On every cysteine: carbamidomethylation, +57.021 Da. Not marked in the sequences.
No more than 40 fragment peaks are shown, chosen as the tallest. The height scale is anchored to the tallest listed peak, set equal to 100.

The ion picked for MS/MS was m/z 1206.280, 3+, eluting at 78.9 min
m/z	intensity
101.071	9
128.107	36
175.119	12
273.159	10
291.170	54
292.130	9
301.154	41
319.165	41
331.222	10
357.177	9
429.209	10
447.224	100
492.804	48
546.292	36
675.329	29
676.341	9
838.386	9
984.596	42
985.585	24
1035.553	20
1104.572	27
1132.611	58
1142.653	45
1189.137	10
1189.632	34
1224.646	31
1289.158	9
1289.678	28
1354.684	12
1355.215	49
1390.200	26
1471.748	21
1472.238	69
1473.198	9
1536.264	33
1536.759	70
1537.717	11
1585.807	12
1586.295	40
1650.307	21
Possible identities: {"(+42.01)-LYQVEYAMEAIGHAGTCLGILANDGVLLAAERR": 0.40}
Measured neutral mass: 3615.818 Da
Peak labels:
ion	m/z
b3	447.224
y29^2 iso1	1536.759
y28^2 iso1	1472.238
y22^2	1132.611
a2	291.170
y9^2	492.804
y9	984.596
b2-H2O	301.154
b2	319.165
b4	546.292
a1	128.107
y29^2	1536.264
y24^2	1224.646
b5	675.329
y27^2	1390.200
y28^2	1471.748
y20^2	1035.553
y1	175.119
y26^2	1354.684
y30^2	1585.807
y23^2	1189.137
y2	331.222
b3-H2O	429.209
int YQ	292.130
y25^2	1289.158
imm Q	101.071
int QVE	357.177
b6	838.386

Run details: The sample is from Homo sapiens. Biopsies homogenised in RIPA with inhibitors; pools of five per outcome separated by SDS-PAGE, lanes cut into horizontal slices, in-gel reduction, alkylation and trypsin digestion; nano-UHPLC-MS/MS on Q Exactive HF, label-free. Recorded for this sample: run type: fraction series; material: kidney cortex biopsy, pooled; fraction: gel slice 18. Protein cleavage by trypsin. Which instrument? Q Exactive HF.